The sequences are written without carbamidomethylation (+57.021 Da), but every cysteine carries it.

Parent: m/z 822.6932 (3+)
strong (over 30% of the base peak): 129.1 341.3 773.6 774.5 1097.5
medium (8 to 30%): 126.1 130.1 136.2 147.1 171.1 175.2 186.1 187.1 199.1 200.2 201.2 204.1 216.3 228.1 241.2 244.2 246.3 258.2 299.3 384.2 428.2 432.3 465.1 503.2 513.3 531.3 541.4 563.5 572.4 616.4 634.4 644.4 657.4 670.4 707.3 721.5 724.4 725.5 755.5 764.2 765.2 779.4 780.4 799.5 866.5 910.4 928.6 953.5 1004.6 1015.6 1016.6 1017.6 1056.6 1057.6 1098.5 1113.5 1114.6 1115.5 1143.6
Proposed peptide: KVAELEEEQSQGSSS[Phospho]YSDWVK (prob. 35%); else KVAELEEEQSQGSSSYS[Phospho]DWVK (prob. 35%); else KVAELEEEQSQGSS[Phospho]SYSDWVK (prob. 15%); else KVAELEEEQSQGS[Phospho]SSYSDWVK (prob. 5%)
Same sequence; the site is what is uncertain.
Protein match: Microtubule-associated protein 1A (MAP1A, P78559) | Residues: 105-125 | Organism: Homo sapiens | Precursor neutral mass: 2465.058 Da
Fragment assignments, taking the likeliest candidate:
* 129.1 = y1-H2O
* 136.2 = imm(Y)
* 147.1 = y1
* 228.1 = b2 or y2-H2O
* 246.3 = y2
* 299.3 = b3
* 428.2 = b4
* 432.3 = y3
* 541.4 = b5
* 563.5 = b10-H2O²⁺
* 572.4 = b10²⁺
* 634.4 = y5
* 670.4 = b6
* 779.4 = y6-H2O
* 799.5 = b7
* 866.5 = y7-H3PO4
* 928.6 = b8
* 953.5 = y8-H3PO4
* 1056.6 = b9
* 1057.6 = b9 isotope
* 1097.5 = y10-H3PO4
* 1098.5 = y10-H3PO4 isotope
* 1143.6 = b10

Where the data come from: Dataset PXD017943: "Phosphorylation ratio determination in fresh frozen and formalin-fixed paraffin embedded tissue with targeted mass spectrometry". The sample under study is from Homo sapiens. Sample details: material: fresh frozen brain tissue; clinical group: normal brain. The measurements were made on Orbitrap Fusion Lumos. Fragment m/z values are accurate only to about 0.5.